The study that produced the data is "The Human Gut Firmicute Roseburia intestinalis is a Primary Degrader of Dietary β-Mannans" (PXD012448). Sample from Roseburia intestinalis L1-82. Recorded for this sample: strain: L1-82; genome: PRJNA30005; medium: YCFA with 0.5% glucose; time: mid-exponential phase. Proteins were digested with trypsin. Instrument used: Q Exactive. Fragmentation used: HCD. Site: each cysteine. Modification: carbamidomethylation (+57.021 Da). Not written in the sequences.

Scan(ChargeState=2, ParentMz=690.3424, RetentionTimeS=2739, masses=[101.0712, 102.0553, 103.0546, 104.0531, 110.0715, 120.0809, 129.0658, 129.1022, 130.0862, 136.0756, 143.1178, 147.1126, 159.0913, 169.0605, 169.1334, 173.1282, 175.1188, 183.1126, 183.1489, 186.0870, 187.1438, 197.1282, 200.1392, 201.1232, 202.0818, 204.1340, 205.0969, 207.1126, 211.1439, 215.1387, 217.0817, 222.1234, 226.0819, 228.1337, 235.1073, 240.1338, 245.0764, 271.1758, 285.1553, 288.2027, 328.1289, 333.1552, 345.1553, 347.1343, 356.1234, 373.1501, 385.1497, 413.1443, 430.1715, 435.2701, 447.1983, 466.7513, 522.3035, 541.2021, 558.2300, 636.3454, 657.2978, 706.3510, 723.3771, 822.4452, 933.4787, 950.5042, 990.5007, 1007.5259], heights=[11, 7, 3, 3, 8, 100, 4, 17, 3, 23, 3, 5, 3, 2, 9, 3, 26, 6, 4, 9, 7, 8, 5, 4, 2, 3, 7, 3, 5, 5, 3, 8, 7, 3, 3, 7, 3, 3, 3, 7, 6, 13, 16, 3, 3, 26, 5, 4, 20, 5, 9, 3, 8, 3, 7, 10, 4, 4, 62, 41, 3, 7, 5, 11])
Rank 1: [-17.0265]-QNFGQVSNSFIR [very high, 99%]
Mass error: +5.3 ppm
Bond coverage: 10 of 11
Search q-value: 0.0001
Source protein: Bacterial stress protein (yceD_2, C7G892)
Organism: Roseburia intestinalis
Residues the ladder does not order: Q1-N2
Peak identities: 101.0712 (imm. Q), 120.0809 (imm. F), 175.1188 (y1), 186.0870 (int. GQ), 200.1392 (int. QV-CO), 202.0818 (int. SN), 205.0969 (int. FG), 207.1126 (int. SF-CO), 226.0819 (b2), 228.1337 (int. QV), 235.1073 (int. SF), 271.1758 (y2-NH3), 285.1553 (int. GQV), 288.2027 (y2), 333.1552 (int. FGQ), 345.1553 (a3), 356.1234 (b3-NH3), 373.1501 (b3), 413.1443 (b4-NH3), 430.1715 (b4), 435.2701 (y3), 447.1983 (int. NFGQ), 466.7513 (y8-H2O++), 522.3035 (y4), 541.2021 (b5-NH3), 558.2300 (b5), 636.3454 (y5), 657.2978 (b6), 706.3510 (y6-NH3), 723.3771 (y6), 822.4452 (y7), 933.4787 (y8-NH3), 950.5042 (y8), 990.5007 (y9-NH3), 1007.5259 (y9)